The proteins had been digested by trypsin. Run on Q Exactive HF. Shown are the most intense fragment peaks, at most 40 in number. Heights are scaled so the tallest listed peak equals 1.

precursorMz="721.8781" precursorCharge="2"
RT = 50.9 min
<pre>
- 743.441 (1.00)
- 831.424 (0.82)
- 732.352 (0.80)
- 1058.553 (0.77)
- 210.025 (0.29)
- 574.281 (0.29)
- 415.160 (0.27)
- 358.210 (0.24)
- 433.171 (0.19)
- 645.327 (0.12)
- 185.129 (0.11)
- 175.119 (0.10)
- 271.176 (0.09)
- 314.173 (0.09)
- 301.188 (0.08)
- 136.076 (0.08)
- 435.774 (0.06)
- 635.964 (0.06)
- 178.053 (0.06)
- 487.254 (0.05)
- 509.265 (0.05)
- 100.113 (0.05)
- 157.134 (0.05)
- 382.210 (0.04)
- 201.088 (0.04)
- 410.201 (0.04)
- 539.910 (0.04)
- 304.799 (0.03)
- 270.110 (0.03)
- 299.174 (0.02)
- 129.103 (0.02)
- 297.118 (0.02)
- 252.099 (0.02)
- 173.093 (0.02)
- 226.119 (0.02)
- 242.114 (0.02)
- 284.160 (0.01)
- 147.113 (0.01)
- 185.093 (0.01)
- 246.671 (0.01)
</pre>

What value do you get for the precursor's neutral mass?
(m/z − 1.00728) × 2 = 1441.742 Da.

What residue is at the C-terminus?
Lysine (K).

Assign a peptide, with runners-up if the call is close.
LAEAGGLVSASEGPGK (confident)

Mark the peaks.
129.103 [y1-H2O], 147.113 [y1], 157.134 [a2], 173.093 [int(AE-CO)], 185.129 [b2], 201.088 [int(AE)], 284.160 [y3-NH3], 299.174 [int(AGGL)], 301.188 [y3], 314.173 [b3], 358.210 [y4], 487.254 [y5], 574.281 [y6], 645.327 [y7], 732.352 [y8], 831.424 [y9], 1058.553 [y12]

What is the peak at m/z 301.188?
m/z 301.188 is due to y3, that is, the last 3 residues (PGK), charge 1+.